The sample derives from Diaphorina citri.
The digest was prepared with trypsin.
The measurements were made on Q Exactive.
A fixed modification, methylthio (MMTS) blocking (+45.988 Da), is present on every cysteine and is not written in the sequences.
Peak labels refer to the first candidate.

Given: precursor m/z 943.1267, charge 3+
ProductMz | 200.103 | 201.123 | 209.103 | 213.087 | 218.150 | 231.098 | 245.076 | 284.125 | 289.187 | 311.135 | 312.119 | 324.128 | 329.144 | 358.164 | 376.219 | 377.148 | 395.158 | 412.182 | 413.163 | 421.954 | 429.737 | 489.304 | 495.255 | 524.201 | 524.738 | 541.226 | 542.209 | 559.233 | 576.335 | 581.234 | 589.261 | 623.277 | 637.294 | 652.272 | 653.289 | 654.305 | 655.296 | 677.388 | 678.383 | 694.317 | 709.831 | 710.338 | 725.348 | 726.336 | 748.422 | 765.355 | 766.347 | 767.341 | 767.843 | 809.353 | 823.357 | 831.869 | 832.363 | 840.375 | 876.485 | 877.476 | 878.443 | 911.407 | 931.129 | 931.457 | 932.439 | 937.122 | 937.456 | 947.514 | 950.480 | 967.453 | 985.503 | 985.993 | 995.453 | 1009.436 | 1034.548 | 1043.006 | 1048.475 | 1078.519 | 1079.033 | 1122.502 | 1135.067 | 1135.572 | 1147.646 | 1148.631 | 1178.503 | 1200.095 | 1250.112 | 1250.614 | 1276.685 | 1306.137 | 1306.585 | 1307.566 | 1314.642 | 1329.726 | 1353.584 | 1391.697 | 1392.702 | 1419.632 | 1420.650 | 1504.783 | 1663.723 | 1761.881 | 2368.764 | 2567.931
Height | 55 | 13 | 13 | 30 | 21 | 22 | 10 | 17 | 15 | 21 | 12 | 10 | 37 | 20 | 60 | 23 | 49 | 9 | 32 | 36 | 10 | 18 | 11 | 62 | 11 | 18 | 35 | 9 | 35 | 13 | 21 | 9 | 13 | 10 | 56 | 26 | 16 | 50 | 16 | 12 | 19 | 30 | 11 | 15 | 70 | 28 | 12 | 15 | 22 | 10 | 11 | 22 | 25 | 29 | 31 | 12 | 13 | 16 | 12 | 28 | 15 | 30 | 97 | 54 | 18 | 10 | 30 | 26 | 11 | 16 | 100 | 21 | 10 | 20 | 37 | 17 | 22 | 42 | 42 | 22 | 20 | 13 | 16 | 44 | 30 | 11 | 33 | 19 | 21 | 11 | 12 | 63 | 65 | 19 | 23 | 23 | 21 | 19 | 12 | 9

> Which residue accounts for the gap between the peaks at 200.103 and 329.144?
Gap 129.041: glutamate (E), residue mass 129.043.

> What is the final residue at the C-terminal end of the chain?
Lysine, i.e. K.

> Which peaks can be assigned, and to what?
b(2) 200.10, y(2)-17 201.12, int. AH 209.10, int. ET-18 213.09, y(2) 218.15, int. ET 231.10, int. N[Deamidated]E 245.08, y(3) 289.19, b(3)-18 311.14, b(3)-17 312.12, int. DAH 324.13, b(3) 329.14, y(4) 376.22, b(4)-18 412.18, b(4)-17 413.16, y(9)-18^2+ 429.74, y(5) 489.30, b(10)-18^2+ 524.74, b(5)-18 541.23, b(5)-17 542.21, b(5) 559.23, y(6) 576.34, b(11)-18^2+ 589.26, b(12)-18^2+ 653.29, b(6)-18 654.31, b(6)-17 655.30, y(7) 677.39, b(13)-18^2+ 709.83, b(13)-18^2+ isotope 710.34, b(7)-18 725.35, b(7)-17 726.34, y(8) 748.42, b(14)-18^2+ 767.34, b(14)-17^2+ 767.84, b(15)-18^2+ 831.87, b(15)-17^2+ 832.36, b(8)-18 840.38, y(9) 876.49, b(9)-18 911.41, parent-18^3+ 937.12, parent-17^3+ 937.46, y(10) 947.51, b(18)-18^2+ 967.45, y(19)^2+ 985.50, y(11) 1034.55, y(20)^2+ 1043.01, b(10)-18 1048.48, y(21)^2+ 1078.52, y(22)^2+ 1135.07, y(22)^2+ isotope 1135.57, y(12) 1147.65, b(11)-17 1178.50, y(24)^2+ 1250.11, y(24)^2+ isotope 1250.61, y(13) 1276.69, y(25)-17^2+ 1306.14, y(25)^2+ 1314.64, y(14) 1391.70, y(14) isotope 1392.70, b(13)-17 1419.63, y(15) 1504.78, b(15)-17 1663.72, y(17) 1761.88

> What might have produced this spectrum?
QAETELADAHEQLN[Deamidated]ELSAQATSISAAK
Probability correct: 0.98